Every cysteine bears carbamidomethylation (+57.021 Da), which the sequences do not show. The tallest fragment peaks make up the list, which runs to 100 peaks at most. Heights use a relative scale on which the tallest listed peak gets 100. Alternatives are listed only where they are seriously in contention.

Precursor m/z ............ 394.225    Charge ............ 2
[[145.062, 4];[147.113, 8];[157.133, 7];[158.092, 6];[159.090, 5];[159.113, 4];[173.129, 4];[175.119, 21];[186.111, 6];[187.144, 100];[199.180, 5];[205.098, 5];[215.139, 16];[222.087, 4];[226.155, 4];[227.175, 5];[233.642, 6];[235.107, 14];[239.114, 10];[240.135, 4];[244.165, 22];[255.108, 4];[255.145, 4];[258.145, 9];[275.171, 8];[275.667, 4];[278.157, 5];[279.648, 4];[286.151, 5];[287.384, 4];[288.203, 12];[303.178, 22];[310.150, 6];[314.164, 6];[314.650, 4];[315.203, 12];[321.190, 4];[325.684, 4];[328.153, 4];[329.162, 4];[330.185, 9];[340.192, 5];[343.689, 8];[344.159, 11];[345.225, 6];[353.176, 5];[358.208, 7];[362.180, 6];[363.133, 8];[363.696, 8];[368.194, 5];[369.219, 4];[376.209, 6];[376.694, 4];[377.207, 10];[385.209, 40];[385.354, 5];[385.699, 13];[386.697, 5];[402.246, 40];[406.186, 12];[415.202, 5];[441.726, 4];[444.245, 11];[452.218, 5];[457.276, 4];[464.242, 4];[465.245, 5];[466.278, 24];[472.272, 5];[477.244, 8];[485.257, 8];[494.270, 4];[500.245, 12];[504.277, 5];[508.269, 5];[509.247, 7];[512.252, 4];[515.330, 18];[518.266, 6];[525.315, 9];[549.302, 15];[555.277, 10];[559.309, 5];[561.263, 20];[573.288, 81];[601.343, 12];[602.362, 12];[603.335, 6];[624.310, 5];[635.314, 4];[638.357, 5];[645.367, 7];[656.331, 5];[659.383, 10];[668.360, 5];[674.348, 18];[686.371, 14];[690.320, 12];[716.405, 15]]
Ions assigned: 175.119 = y1, 303.178 = y3, 402.246 = y4, 515.330 = y5, 602.362 = y6, 659.383 = y7, 716.405 = y8, 286.151 = y3-NH3, 321.190 = y7-H2O++, 255.108 = b4-H2O, 368.194 = b5-H2O, 158.092 = a3
Assignment: AGGSLVAGR, high
Elemental formula: C32H58N12O11; Explained intensity: 16%; Backbone bonds with an ion: 7 of 8; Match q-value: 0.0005; Source protein: Vps51/Vps67 protein (TGME49_305560, A0A125YZF6); Position in protein: 478-486; Neutral mass: 786.435 Da; Residues whose order the peaks leave open: A7-G8

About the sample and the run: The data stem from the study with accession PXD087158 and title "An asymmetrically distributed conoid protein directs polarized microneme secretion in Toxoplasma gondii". The analysed material came from Toxoplasma gondii ME49. Biotinylated proteins enriched on streptavidin magnetic beads, separated by SDS-PAGE, in-gel reduced, alkylated and trypsin-digested; peptides analysed by LC-MS/MS on Orbitrap Astral and Orbitrap Eclipse. Sample details: extract: streptavidin enrichment of biotinylated proteins, in-gel tryptic digest. The proteins had been digested by trypsin.